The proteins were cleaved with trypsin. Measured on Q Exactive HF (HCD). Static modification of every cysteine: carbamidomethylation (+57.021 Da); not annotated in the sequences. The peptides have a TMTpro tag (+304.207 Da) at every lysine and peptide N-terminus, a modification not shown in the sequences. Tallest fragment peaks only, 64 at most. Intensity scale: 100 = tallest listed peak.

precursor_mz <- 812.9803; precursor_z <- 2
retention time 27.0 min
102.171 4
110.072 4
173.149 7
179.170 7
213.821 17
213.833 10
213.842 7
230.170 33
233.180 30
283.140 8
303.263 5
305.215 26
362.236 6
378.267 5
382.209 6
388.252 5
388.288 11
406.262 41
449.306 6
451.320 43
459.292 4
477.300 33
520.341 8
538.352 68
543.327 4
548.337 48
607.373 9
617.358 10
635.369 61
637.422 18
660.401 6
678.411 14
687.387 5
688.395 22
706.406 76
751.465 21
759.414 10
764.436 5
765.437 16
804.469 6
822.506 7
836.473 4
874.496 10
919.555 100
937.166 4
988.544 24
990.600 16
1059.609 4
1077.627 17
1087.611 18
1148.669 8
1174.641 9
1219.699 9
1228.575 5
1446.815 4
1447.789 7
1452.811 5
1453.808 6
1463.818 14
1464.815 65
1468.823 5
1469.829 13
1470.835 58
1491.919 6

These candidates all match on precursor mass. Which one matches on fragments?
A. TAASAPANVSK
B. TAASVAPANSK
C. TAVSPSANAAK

A, peptide TAASAPANVSK.

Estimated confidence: confident
Fragment annotation:
y6	919.56
b5	706.41
y2	538.35
b4	635.37
b3	548.34
y1	451.32
b1	406.26
b2	477.30
tag ion	305.22
b8	988.54
b5-18	688.40
y4	751.47
y3	637.42
b9	1087.61
y8	1077.63
y7	990.60
a5	678.41
b7	874.50
b4-18	617.36
b10	1174.64
y10	1219.70
a4	607.37
int PAN	283.14
a3	520.34
y9	1148.67
y5	822.51
parent-17(2+)	804.47
a2	449.31
int PANV	382.21
a1	378.27
y8-18	1059.61
b2-18	459.29